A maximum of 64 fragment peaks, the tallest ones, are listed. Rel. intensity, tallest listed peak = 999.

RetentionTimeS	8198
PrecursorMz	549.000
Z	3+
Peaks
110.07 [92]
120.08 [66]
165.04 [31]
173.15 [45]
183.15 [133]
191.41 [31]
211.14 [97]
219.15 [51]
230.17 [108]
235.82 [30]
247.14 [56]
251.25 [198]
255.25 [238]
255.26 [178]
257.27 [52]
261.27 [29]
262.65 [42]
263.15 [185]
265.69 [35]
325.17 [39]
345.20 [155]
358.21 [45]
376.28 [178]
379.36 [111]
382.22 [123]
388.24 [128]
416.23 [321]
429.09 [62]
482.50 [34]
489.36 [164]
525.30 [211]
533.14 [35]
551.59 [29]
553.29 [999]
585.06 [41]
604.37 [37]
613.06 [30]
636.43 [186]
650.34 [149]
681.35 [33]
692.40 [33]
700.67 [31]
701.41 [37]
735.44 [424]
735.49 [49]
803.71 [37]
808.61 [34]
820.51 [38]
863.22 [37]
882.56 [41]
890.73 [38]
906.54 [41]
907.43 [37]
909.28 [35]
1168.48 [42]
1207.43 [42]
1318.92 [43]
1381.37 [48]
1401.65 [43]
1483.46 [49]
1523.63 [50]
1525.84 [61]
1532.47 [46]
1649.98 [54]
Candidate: (tmt)-DAHPLFVFLK(tmt), very strong, 99%
PTMs: a TMT 6/10/11-plex tag on the N-terminus and a TMT 6/10/11-plex tag on K10 | Elemental formula: C75[13C]8H127N15[15N]2O17 | Monoisotopic mass: 1643.9805 Da | Backbone bonds with an ion: 9 of 9 | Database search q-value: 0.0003 | From protein: Glutathione peroxidase (A0A3Q2C6F1) | Taxon: Cyprinodon variegatus | Measured neutral mass: 1643.978 Da
Labelled peaks: 110.07 = H immonium | 120.08 = F immonium | 183.15 = int. PL-CO | 211.14 = int. PL | 219.15 = int. FV-CO | 230.17 = cleaved tag | 247.14 = int. FV | 345.20 = b1 | 358.21 = int. PLF | 376.28 = y1 | 382.22 = b5^2 | 388.24 = a2 | 416.23 = b2 | 489.36 = y2 | 525.30 = a3 | 553.29 = b3 | 636.43 = y3 | 650.34 = b4 | 735.49 = y4 | 882.56 = y5

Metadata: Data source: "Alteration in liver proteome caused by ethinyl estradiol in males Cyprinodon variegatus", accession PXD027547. The sample is from Cyprinodon variegatus. The study asks how the synthetic estrogen ethinyl estradiol changes the liver proteome of adult male sheepshead minnow. Fish were exposed to 100 ng/L ethinyl estradiol or a DMSO solvent control for 7 days. Five pools per treatment, each of three fish, were labelled in one TMT10-plex set and split into 8 fractions. The sample: run type: fraction series; material: liver; sex: male; TMT mix: 5 ethinyl estradiol 100 ng/L pools and 5 solvent control (DMSO) pools; time: 7 days exposure. Proteolysis: trypsin. These spectra were measured on LTQ Orbitrap Elite.